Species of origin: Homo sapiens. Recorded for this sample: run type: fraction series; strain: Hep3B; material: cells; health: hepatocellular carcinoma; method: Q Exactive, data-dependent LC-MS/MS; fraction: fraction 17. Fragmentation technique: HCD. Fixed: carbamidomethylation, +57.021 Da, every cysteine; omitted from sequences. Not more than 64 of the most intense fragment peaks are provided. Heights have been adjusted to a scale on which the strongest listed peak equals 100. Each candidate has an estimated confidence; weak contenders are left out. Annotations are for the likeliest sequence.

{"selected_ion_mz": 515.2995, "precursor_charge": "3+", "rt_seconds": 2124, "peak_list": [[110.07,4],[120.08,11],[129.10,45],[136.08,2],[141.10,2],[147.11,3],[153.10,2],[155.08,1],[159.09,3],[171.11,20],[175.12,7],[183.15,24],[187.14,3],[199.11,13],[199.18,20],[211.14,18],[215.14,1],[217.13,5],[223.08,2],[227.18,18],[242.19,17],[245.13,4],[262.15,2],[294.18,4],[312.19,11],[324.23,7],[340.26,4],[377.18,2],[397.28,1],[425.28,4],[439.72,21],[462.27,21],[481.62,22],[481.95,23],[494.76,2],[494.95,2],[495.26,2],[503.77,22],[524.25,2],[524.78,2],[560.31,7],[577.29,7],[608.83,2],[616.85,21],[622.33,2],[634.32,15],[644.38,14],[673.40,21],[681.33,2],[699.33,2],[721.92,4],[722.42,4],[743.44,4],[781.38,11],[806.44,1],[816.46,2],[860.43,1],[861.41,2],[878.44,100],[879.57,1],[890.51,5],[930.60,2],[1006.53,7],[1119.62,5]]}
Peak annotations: 175.12 is y(1) +R | 262.15 is y(2) +S | 462.27 is y(4) +SI | 577.29 is y(5) +N[Deamidated] | 634.32 is y(6) +G | 781.38 is y(7) +F | 878.44 is y(8) +P | 439.72 is y(8) 2+ | 1006.53 is y(9) +K | 503.77 is y(9) 2+ | 1119.62 is y(10) +L | 560.31 is y(10) 2+ | 616.85 is y(11) 2+ +I | 673.40 is y(12) 2+ +L | 721.92 is y(13) 2+ +P | 481.62 is y(13) 3+ | 199.11 is b(2) +TP | 312.19 is b(3) +L | 425.28 is b(4) +I | 245.13 is y(2)-NH3 | 860.43 is y(8)-H2O | 861.41 is y(8)-NH3 | 494.76 is y(9)-H2O 2+ | 294.18 is b(3)-H2O | 171.11 is a(2) | 397.28 is a(4) | 183.15 is int PL-CO | 199.18 is int LI-CO | 211.14 is int PL | 227.18 is int LI | 242.19 is int LK | 324.23 is int PLI | 340.26 is int LIL | 120.08 is immonium F | 481.95 is y(13) 3+ M+1 | 722.42 is y(13) 2+ M+1
Match: TPLILKPFGN[Deamidated]SISR (firm)
Chemical formula: C71H118N18O20
Bond coverage: 12 of 13
Source protein: Delta(14)-sterol reductase LBR (LBR, Q14739)
Residues: 118-131
Neutral mass: 1542.877 Da
Residues whose order the peaks leave open: S11-I12